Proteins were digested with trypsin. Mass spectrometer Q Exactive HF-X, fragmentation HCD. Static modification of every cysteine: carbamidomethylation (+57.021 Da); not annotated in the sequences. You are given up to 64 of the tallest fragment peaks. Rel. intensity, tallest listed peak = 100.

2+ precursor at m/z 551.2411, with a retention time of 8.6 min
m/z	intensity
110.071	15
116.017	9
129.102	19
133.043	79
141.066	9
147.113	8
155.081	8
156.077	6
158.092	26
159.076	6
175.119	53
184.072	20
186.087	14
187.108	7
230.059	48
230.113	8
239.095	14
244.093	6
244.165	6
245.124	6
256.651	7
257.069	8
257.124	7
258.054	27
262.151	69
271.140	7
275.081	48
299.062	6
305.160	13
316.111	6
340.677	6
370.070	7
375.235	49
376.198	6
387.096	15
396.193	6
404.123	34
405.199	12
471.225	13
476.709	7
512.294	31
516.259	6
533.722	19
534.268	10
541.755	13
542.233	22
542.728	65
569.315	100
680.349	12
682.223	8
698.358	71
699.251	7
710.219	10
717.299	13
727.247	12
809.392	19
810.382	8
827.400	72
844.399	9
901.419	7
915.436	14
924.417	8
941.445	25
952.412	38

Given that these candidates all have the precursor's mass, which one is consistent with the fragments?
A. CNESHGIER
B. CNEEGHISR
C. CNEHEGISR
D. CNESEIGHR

B
A count of matched b and y ions gives 7 for A, 13 for B, 10 for C and 7 for D.

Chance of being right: 0.99
Peak identities:
mz,ion
175.119,y1
262.151,y2
375.235,y3
512.294,y4
256.651,y4++
569.315,y5
698.358,y6
827.400,y7
941.445,y8
471.225,y8++
275.081,b2
404.123,b3
727.247,b6
158.092,y1-NH3
245.124,y2-NH3
680.349,y6-H2O
340.677,y6-H2O++
809.392,y7-H2O
810.382,y7-NH3
405.199,y7-H2O++
924.417,y8-NH3
257.069,b2-H2O
258.054,b2-NH3
387.096,b3-NH3
710.219,b6-NH3
133.043,a1
699.251,a6
542.233,prec-H2O++
542.728,prec-NH3++
244.093,int. NE
316.111,int. EEG
110.071,imm. H